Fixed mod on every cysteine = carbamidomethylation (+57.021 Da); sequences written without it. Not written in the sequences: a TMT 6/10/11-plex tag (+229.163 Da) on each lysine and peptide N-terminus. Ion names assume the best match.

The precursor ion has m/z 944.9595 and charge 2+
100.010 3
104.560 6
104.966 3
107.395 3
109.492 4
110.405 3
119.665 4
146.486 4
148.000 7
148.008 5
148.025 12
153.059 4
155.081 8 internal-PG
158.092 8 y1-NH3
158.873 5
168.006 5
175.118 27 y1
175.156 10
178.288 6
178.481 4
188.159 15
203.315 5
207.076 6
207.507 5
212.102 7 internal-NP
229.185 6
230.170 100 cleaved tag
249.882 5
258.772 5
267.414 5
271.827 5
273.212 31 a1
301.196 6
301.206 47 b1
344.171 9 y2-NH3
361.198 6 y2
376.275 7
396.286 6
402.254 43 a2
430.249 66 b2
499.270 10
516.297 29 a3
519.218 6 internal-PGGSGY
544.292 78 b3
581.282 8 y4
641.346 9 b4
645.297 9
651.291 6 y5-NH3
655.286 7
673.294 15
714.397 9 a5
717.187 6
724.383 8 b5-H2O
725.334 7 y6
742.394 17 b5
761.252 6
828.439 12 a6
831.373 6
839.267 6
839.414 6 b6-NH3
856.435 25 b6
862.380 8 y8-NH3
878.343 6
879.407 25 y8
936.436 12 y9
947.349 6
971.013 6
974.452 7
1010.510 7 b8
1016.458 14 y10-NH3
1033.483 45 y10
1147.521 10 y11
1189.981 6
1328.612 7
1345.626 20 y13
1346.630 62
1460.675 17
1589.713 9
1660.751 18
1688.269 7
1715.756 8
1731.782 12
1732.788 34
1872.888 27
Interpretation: AENPTNPGPGGSGYWR
ID confidence: 0.99
Close rivals: none close
Chemical formula: C80[13C]4H122N23[15N]O26 | Calculated mass: 1887.9067 Da | Explained intensity: 61% | Observed mass: 1887.904 Da

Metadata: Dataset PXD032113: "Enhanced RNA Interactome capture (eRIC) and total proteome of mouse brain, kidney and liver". Organism of origin: Mus musculus. Recorded for this sample: strain: C57BL/6J; genotype: wild type. The protein sample was treated with trypsin for digestion. Spectrometer: Orbitrap Fusion Lumos.